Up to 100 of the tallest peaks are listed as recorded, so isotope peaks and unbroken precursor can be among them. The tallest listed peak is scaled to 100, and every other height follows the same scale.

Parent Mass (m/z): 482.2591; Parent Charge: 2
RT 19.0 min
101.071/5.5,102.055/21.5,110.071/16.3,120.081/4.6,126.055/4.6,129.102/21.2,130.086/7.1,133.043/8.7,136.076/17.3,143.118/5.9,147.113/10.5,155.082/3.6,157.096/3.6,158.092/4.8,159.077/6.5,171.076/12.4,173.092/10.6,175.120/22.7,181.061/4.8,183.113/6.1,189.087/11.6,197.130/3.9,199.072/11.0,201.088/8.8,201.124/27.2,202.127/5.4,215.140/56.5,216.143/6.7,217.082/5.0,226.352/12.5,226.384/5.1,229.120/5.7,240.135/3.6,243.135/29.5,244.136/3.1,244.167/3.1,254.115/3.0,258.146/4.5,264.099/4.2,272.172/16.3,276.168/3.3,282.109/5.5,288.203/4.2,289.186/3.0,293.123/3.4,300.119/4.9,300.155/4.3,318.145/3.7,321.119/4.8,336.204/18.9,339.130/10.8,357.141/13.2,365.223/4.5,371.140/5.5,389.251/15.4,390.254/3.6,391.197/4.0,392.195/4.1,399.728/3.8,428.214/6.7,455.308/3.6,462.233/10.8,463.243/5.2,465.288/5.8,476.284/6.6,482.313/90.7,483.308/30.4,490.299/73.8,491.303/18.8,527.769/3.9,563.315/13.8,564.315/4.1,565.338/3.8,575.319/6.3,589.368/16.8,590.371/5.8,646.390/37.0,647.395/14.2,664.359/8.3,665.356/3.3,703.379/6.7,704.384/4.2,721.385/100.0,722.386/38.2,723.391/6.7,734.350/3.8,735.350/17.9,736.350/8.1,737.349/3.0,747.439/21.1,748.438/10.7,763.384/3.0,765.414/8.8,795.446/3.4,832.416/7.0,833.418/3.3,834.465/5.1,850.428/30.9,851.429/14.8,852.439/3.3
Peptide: ESTGVTTLR
Certainty: 99%
Modified residues: none
Molecular formula: C39H70N12O16
Monoisotopic mass: 962.5033 Da
Matched intensity: 27%
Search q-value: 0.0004
Protein's organism: Homo sapiens
Measured neutral mass: 962.504 Da
Order not fixed by the main ion series: none
Marked peaks: 175.120 y1 +R, 288.203 y2 +L, 389.251 y3 +T, 490.299 y4 +T, 589.368 y5 +V, 646.390 y6 +G, 747.439 y7 +T, 834.465 y8 +S, 217.082 b2 +ES, 158.092 y1-NH3, 199.072 b2-H2O, 300.119 b3-H2O, 357.141 b4-H2O, 102.055 a1, 189.087 a2, 240.135 int. TGV-H2O, 258.146 int. TGV, 390.254 y3 13C, 491.303 y4 13C, 590.371 y5 13C, 647.395 y6 13C, 748.438 y7 13C
Probable second peptide in the scan: EVC[+57.0215]LASER (2+, m/z 482.23): 229.120 b2, 391.197 y3, 462.233 y4, 575.319 y5, 735.350 y6

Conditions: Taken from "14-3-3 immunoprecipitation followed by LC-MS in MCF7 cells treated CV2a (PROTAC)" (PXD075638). Biological source: Homo sapiens. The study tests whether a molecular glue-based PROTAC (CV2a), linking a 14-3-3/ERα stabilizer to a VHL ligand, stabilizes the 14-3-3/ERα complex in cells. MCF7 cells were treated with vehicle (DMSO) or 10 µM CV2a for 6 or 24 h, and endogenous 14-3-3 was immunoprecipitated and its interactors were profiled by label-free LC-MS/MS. Experimental condition: strain: MCF7; material: cells; extract: pan-14-3-3 immunoprecipitation. The digestion used trypsin. Spectra from Orbitrap Exploris 480, fragmentation method HCD.